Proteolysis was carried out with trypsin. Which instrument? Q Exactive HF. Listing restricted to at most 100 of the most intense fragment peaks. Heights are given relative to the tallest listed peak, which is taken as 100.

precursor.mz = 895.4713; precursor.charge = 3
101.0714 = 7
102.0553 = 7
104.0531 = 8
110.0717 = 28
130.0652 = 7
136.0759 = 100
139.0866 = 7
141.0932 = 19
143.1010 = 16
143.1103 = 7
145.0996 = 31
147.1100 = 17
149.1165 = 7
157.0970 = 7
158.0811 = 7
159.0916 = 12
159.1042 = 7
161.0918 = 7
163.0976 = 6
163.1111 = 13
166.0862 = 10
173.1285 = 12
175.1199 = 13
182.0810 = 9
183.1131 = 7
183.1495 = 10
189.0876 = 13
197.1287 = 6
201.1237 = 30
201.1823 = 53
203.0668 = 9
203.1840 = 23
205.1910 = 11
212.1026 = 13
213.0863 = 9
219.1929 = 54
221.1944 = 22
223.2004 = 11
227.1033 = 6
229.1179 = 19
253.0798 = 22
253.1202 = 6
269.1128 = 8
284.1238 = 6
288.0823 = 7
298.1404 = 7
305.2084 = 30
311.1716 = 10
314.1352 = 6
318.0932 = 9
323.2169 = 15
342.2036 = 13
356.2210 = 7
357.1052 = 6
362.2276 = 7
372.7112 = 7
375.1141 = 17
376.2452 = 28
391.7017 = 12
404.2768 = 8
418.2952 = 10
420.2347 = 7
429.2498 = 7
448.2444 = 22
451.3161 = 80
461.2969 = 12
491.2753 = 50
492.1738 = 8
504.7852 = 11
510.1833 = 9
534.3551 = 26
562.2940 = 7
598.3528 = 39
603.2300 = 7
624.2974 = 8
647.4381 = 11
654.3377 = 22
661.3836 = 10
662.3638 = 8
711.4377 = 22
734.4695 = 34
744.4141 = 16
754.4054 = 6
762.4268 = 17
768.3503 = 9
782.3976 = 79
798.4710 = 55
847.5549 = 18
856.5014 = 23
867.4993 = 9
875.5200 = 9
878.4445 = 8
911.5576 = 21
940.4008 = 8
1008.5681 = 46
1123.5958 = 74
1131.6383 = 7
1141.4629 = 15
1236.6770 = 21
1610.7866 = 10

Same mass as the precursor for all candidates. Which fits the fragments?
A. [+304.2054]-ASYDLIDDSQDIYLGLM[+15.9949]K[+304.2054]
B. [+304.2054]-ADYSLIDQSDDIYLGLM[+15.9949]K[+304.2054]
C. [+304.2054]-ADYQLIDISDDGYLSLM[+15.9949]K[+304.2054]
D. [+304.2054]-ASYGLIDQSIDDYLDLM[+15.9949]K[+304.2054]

Answer: C
Matched b and y ions: 6 for A, 7 for B, 15 for C and 5 for D.

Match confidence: 99%
Fragment matches: immonium Q (101.0714); immonium M (104.0531); immonium Y (136.0759); int DDG (288.0823); int SDD (318.0932); int LID (342.2036); y3++ (356.2210); int SDDG (375.1141); b1+ (376.2452); y1+ (451.3161); b2+ (491.2753); y2-CH4SO+ (534.3551); y2+ (598.3528); y3-CH4SO+ (647.4381); b3+ (654.3377); y3+ (711.4377); y4-CH4SO+ (734.4695); a4+ (754.4054); b4+ (782.3976); y4+ (798.4710); y5-CH4SO+ (847.5549); b5-NH3+ (878.4445); y5+ (911.5576); b6+ (1008.5681); b7+ (1123.5958); y7+ (1131.6383); b8+ (1236.6770); b12+ (1610.7866)